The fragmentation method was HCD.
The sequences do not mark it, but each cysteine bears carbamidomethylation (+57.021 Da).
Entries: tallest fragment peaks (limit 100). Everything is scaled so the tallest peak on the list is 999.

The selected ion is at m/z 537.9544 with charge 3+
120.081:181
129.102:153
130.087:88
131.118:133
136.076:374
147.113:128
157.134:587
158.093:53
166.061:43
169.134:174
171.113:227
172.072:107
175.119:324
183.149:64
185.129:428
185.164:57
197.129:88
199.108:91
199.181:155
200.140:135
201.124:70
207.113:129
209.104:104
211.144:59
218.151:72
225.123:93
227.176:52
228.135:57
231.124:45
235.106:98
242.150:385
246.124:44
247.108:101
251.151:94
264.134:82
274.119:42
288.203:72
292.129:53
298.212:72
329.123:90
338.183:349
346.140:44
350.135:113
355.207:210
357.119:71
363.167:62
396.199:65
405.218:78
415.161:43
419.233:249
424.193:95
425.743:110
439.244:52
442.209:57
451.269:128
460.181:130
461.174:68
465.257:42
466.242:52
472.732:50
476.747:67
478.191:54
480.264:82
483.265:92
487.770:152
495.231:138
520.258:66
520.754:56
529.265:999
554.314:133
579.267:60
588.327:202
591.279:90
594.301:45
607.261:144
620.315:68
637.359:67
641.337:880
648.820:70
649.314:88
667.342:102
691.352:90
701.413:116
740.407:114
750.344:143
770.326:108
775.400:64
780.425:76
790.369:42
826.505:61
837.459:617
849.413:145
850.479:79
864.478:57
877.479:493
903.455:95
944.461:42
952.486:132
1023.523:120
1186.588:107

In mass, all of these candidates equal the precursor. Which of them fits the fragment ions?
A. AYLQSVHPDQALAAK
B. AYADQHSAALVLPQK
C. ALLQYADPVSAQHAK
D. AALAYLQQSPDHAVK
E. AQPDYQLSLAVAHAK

C: ALLQYADPVSAQHAK. Totals of matched b and y ions: 3 for A, 2 for B, 15 for C, 1 for D and 4 for E.

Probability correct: 0.99
Annotation:
147.11: y1
218.15: y2
355.21: y3
483.27: y4
641.34: y6
740.41: y7
837.46: y8
419.23: y8(2+)
952.49: y9
476.75: y9(2+)
1023.52: y10
1186.59: y11
185.13: b2
298.21: b3
775.40: b7
129.10: y1-H2O
130.09: y1-NH3
200.14: y2-H2O
201.12: y2-NH3
338.18: y3-NH3
465.26: y4-H2O
466.24: y4-NH3
648.82: y12-H2O(2+)
649.31: y12-NH3(2+)
157.13: a2
350.14: int YAD
363.17: int QYA
424.19: int SAQH
478.19: int QYAD
620.32: int PVSAQH
136.08: imm Y